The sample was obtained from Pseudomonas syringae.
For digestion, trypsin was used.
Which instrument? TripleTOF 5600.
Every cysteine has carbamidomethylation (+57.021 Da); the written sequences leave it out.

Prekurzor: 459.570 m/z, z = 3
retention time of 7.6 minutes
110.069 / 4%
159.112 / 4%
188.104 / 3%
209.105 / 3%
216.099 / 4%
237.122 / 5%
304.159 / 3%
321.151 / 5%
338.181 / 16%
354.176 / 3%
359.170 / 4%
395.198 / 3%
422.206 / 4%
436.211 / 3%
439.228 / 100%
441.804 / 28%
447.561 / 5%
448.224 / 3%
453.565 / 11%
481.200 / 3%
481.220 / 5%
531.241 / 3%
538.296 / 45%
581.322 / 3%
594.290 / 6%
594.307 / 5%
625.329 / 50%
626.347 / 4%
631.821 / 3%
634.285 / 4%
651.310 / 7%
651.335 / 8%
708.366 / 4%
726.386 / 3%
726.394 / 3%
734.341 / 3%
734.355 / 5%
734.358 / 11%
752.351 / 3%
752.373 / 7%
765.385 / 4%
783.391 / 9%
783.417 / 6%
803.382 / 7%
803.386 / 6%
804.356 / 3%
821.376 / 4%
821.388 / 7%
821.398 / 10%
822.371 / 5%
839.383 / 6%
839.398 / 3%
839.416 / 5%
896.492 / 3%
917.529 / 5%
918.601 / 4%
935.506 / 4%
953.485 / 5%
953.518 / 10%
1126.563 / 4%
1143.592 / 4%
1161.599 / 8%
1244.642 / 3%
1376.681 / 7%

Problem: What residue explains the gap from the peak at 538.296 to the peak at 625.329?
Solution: Observed 87.033, residue mass 87.032, matched to serine (S).

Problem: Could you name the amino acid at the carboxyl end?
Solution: R, arginine.

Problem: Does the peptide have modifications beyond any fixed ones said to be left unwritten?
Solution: None.

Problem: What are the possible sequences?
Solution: NTAHGLGTSVTYR - firm

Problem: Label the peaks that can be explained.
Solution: 110.07 = Imm-H, 188.10 = a2, 209.11 = AH internal, 216.10 = b2, 304.16 = y5-H2O++, 321.15 = y2-NH3, 338.18 = y2, 422.21 = y3-NH3, 439.23 = y3, 453.57 = prec-H2O+++, 481.22 = b5, 538.30 = y4, 594.31 = b6, 625.33 = y5, 631.82 = y12++, 634.29 = b7-NH3, 651.31 = b7, 708.37 = y6-H2O, 726.39 = y6, 734.36 = b8-H2O, 752.37 = b8, 765.39 = y7-H2O, 783.39 = y7, 821.39 = b9-H2O, 822.37 = b9-NH3, 839.40 = b9, 896.49 = y8, 935.51 = y9-H2O, 953.52 = y9, 1143.59 = y11-H2O, 1161.60 = y11, 1244.64 = y12-H2O, 1376.68 = prec

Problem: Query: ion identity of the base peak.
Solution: The m/z 439.228 peak is y3, meaning the last 3 residues (TYR), charge 1+.

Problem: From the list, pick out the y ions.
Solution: y2, y3, y4, y5, y6, y7, y8, y9, y11 and y12.